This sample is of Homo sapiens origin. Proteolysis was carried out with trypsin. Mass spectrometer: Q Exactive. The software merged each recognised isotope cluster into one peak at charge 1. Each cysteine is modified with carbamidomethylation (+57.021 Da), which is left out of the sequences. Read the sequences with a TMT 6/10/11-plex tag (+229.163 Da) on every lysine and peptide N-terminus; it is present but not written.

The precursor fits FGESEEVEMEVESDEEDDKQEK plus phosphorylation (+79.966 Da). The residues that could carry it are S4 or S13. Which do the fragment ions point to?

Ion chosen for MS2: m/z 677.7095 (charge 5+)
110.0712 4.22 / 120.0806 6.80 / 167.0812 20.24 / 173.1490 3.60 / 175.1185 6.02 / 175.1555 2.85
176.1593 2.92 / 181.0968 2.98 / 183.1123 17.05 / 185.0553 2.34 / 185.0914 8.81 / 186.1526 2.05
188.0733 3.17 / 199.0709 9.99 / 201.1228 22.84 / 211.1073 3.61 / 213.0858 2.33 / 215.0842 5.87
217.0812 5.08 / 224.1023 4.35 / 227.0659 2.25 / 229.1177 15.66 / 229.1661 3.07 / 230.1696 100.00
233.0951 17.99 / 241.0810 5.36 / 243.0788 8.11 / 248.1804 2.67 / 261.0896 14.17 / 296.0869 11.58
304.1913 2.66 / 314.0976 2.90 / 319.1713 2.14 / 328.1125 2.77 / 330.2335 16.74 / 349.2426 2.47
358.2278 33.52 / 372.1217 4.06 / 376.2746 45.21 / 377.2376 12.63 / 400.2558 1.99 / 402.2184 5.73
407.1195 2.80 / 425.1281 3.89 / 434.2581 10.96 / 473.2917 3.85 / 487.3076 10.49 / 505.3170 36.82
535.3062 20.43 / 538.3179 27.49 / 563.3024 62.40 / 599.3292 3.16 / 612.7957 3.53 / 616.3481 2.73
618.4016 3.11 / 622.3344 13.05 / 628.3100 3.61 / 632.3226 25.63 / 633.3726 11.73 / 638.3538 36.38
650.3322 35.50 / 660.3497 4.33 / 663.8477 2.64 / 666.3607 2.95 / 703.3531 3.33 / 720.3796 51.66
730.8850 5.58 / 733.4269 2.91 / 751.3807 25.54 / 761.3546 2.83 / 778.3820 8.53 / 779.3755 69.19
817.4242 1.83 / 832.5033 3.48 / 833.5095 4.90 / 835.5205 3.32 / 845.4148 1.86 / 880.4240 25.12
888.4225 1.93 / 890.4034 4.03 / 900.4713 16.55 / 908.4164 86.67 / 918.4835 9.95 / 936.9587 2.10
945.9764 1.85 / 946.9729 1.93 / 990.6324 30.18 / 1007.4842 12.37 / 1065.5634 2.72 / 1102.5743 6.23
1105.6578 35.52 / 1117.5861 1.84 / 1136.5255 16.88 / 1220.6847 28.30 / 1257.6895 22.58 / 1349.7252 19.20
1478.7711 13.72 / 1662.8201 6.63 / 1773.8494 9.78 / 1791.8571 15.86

S13, not S4, is consistent with b4 at 650.3322, b5 at 779.3755 and b6 at 908.4164. The modification is placed on S13, which gives FGESEEVEMEVES(+79.97)DEEDDKQEK.

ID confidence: very strong
Fragment annotation:
ion	m/z
y1	376.2746
y2	505.3170
y3	633.3726
y4	990.6324
y5	1105.6578
y6	1220.6847
y7	1349.7252
y8	1478.7711
b1	377.2376
b2	434.2581
b3	563.3024
b4	650.3322
b5	779.3755
b6	908.4164
b7	1007.4842
b8	1136.5255
y2-H2O	487.3076
y3-NH3	616.3481
y7-H2O++	666.3607
y8-H2O++	730.8850
y10-H3PO4	1662.8201
y11-H3PO4	1791.8571
b4-H2O	632.3226
b6-H2O	890.4034
a1	349.2426
a3	535.3062
a4	622.3344
a5	751.3807
a6	880.4240
int. ES-H2O	199.0709
int. EV-CO	201.1228
int. EV-H2O	211.1073
int. ES	217.0812
int. EV	229.1177
int. EM-CO	233.0951
int. EM-H2O	243.0788
int. EM	261.0896
int. DK	473.2917
imm. F	120.0806
intact tag	230.1696